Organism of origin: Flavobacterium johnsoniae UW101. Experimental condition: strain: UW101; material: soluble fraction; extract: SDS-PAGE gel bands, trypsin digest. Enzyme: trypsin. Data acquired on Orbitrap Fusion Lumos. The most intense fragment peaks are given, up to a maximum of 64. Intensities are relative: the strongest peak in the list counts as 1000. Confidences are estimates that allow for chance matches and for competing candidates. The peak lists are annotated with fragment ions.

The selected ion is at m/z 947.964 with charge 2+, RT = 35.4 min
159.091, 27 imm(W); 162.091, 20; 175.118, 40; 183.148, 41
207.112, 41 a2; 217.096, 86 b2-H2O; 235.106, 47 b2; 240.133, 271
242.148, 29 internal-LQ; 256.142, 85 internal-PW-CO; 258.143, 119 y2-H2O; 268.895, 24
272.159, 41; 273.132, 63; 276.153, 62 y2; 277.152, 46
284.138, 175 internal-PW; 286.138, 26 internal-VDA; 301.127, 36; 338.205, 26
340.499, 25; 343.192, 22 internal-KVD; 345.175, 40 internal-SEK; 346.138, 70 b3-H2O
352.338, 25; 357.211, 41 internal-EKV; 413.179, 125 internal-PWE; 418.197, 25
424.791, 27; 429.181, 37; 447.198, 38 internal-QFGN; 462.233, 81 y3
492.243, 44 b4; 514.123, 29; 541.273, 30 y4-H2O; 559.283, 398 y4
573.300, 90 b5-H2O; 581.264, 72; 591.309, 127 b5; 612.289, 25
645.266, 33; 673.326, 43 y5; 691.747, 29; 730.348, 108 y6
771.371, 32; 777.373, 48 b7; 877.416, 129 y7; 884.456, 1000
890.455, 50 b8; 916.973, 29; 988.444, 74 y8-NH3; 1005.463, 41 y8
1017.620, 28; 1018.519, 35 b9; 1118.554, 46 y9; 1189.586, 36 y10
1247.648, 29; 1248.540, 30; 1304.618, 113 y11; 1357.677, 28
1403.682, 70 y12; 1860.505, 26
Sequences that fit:
1. FSEKVDALQFGNPWEK: almost certain, 99%
Calculated monoisotopic mass: 1893.9261 Da
Matched intensity: 55%
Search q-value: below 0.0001
Protein: Aldehyde dehydrogenase (Fjoh_4869, A5FA99)
Neutral mass: 1893.913 Da
Residues the ladder does not order: F1-S2, E3-K4, E15-K16